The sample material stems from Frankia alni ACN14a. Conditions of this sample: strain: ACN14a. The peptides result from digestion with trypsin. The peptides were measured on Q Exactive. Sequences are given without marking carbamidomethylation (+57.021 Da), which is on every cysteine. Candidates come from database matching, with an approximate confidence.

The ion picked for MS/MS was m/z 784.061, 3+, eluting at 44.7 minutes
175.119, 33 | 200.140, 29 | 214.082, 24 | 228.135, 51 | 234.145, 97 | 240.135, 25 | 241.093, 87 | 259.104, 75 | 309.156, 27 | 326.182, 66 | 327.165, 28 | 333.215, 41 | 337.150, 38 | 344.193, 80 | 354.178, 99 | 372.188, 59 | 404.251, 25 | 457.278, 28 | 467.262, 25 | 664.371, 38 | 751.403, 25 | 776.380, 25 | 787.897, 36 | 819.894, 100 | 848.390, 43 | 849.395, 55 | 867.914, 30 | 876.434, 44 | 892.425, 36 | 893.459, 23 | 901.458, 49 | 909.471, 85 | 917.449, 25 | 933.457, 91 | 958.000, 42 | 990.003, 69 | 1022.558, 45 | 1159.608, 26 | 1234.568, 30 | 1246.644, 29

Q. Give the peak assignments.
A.
  200.140 int IN-CO
  228.135 int IN
  234.145 y2
  241.093 b4-H2O
  259.104 b4
  333.215 y3
  344.193 a5
  354.178 b5-H2O
  372.188 b5
  404.251 y4
  467.262 b6-H2O
  664.371 y6
  751.403 y7
  776.380 y15++
  787.897 y16-CH4SO++
  819.894 y16++
  867.914 y17-NH3++
  876.434 y17++
  892.425 b19++
  901.458 y18-CH4SO++
  909.471 y9
  933.457 y18++
  958.000 y19-CH4SO++
  990.003 y19++
  1022.558 y10
  1159.608 y11
  1246.644 y12

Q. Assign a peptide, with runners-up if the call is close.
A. GGGSIINISSM[+15.9949]ASHLGTSPYAVSK
Certainty: almost certain
Close rivals: none

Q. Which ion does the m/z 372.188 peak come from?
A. Ion b5 is the peak at m/z 372.188: the first 5 residues (GGGSI), charge 1+.

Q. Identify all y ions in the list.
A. y2, y3, y4, y6, y7, y9, y10, y11, y12, y15, y16, y17, y18 and y19.

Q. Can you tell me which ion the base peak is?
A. Ion y16++ is the peak at m/z 819.894: the last 16 residues (SSMASHLGTSPYAVSK), charge 2+.